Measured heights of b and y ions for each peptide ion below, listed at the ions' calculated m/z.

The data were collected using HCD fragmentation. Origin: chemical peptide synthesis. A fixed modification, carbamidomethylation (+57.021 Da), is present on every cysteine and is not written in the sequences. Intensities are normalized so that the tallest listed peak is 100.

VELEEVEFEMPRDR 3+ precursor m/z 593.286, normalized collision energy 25
-----
175.119: 2 <y1>
229.118: 30 <b2>
337.674: 1 <y5++>
342.202: 4 <b3>
471.245: 2 <b4>
475.729: 4 <y7++>
540.251: 7 <y8++>
589.785: 12 <y9++>
654.306: 24 <y10++>
718.827: 37 <y11++>
775.369: 100 <y12++>
839.891: 21 <y13++>
-----

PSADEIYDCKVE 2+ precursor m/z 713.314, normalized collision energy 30
-----
148.060: 14 <y1>
185.092: 57 <b2>
247.129: 39 <y2>
256.129: 29 <b3>
371.156: 95 <b4>
375.224: 36 <y3>
500.199: 100 <b5>
535.254: 69 <y4>
613.283: 73 <b6>
639.787: 94 <b11++>
650.281: 34 <y5>
776.346: 32 <b7>
813.345: 68 <y6>
891.373: 50 <b8>
926.429: 36 <y7>
1051.404: 22 <b9>
1055.471: 24 <y8>
1170.498: 26 <y9>
1179.499: 27 <b10>
1241.535: 44 <y10>
1328.568: 40 <y11>
-----

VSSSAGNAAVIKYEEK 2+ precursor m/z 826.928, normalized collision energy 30
-----
147.113: 26 <y1>
187.108: 27 <b2>
274.140: 2 <b3>
276.155: 41 <y2>
361.172: 3 <b4>
405.198: 22 <y3>
432.209: 12 <b5>
489.230: 3 <b6>
568.261: 62 <y4>
582.817: 3 <y10++>
603.273: 11 <b7>
611.327: 19 <y11++>
646.846: 24 <y12++>
674.310: 12 <b8>
690.362: 34 <y13++>
696.356: 68 <y5>
733.878: 100 <y14++>
745.348: 14 <b9>
777.394: 93 <y15++>
809.440: 73 <y6>
844.416: 12 <b10>
908.509: 43 <y7>
957.500: 4 <b11>
979.546: 79 <y8>
1050.583: 56 <y9>
1164.626: 42 <y10>
1221.647: 98 <y11>
1248.658: 9 <b13>
1292.684: 37 <y12>
1377.701: 20 <b14>
1379.717: 18 <y13>
1466.749: 14 <y14>
1506.743: 5 <b15>
1553.781: 4 <y15>
-----

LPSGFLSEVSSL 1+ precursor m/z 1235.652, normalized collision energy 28
-----
211.144: 4 <b2>
298.176: 2 <b3>
306.166: 2 <y3>
355.198: 3 <b4>
502.266: 52 <b5>
615.350: 46 <b6>
702.382: 19 <b7>
734.393: 7 <y7>
831.425: 64 <b8>
881.461: 2 <y8>
930.493: 100 <b9>
938.483: 5 <y9>
1017.525: 28 <b10>
1025.515: 4 <y10>
1104.557: 16 <b11>
1122.568: 23 <y11>
-----

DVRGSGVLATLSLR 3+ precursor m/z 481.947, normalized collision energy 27
-----
175.119: 5 <y1>
244.663: 3 <y4++>
288.203: 4 <y2>
295.187: 7 <y5++>
330.706: 4 <y6++>
336.177: 5 <b7++>
375.235: 41 <y3>
387.248: 2 <y7++>
392.719: 11 <b8++>
428.238: 7 <b9++>
478.762: 5 <b10++>
488.319: 42 <y4>
515.257: 1 <b5>
572.279: 19 <b6>
589.367: 70 <y5>
660.404: 55 <y6>
671.347: 100 <b7>
773.488: 10 <y7>
784.431: 39 <b8>
855.468: 14 <b9>
956.516: 3 <b10>
-----

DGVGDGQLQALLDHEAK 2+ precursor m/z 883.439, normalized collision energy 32
-----
147.113: 26 <y1>
173.056: 28 <b2>
218.150: 20 <y2>
272.124: 53 <b3>
329.146: 17 <b4>
347.193: 16 <y3>
444.173: 18 <b5>
484.251: 87 <y4>
599.278: 56 <y5>
629.253: 17 <b7>
633.346: 10 <y11++>
661.857: 9 <y12++>
712.362: 60 <y6>
742.337: 15 <b8>
747.881: 13 <y14++>
797.415: 9 <y15++>
825.446: 45 <y7>
896.484: 100 <y8>
1024.542: 54 <y9>
1137.626: 74 <y10>
1265.685: 12 <y11>
1322.706: 32 <y12>
1494.755: 31 <y14>
-----

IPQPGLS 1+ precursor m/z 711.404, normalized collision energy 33
-----
211.144: 11 <b2>
219.134: 6 <y2>
276.155: 4 <y3>
339.203: 29 <b3>
373.208: 100 <y4>
436.255: 2 <b4>
493.277: 10 <b5>
501.267: 4 <y5>
598.320: 20 <y6>
606.361: 11 <b6>
-----

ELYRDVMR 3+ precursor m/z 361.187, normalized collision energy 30
-----
175.119: 41 <y1>
306.159: 55 <y2>
338.682: 68 <y5++>
405.228: 18 <y3>
420.213: 100 <y6++>
476.755: 15 <y7++>
520.255: 24 <y4>
-----

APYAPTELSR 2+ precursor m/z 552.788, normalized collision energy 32
-----
169.097: 26 <b2>
175.119: 3 <y1>
262.151: 1 <y2>
332.160: 41 <b3>
351.693: 18 <y6++>
375.235: 2 <y3>
387.211: 3 <y7++>
403.198: 17 <b4>
504.278: 3 <y4>
517.269: 18 <y9++>
605.325: 6 <y5>
702.378: 100 <y6>
773.415: 43 <y7>
936.479: 38 <y8>
1033.531: 2 <y9>
-----